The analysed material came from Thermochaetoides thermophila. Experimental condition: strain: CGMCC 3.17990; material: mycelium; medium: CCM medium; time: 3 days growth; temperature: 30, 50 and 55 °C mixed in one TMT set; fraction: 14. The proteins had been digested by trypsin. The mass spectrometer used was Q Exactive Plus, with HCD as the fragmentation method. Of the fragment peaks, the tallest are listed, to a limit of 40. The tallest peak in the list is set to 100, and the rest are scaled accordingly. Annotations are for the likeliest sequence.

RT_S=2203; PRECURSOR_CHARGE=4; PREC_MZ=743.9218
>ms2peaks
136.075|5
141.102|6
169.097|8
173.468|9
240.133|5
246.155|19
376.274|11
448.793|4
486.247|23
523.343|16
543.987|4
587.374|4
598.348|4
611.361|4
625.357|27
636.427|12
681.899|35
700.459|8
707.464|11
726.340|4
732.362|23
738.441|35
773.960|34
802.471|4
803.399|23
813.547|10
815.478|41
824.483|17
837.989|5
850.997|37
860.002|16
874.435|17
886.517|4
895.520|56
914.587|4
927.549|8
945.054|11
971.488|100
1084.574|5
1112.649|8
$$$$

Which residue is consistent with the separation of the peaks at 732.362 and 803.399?
That is a gap of 71.037, so it matches alanine (A) (residue mass 71.037).

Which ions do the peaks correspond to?
* 246.155 = y_2 +AR
* 732.362 = y_7
* 803.399 = y_8 +A
* 874.435 = y_9 +A
* 971.488 = y_10 +P
* 486.247 = y_10(2+)
* 1084.574 = y_11 +L
* 1112.649 = b_10
* 625.357 = b_11(2+) +H
* 681.899 = b_12(2+) +I
* 738.441 = b_13(2+) +I
* 773.960 = b_14(2+) +A
* 824.483 = b_15(2+) +T
* 860.002 = b_16(2+) +A
* 895.520 = b_17(2+) +A
* 945.054 = b_18(2+) +V
* 815.478 = b_15-H2O(2+)
* 850.997 = b_16-H2O(2+)
* 886.517 = b_17-H2O(2+)
* 141.102 = internal PA-CO
* 169.097 = internal PA
* 240.133 = internal PAA

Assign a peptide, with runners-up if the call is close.
[TMT6plex]-SLGLAAAALDHIIATAAVLPAAGSNIDAR
Estimated confidence: confident
Probably mixed in: [TMT6plex]-PLFILTETSAGYALFK[TMT6plex] [z=3] - y_1 376.274, y_2 523.343, b_3 587.374, y_3 636.427, b_4 700.459, y_4 707.464, b_5 813.547, b_6 914.587, y_6 927.549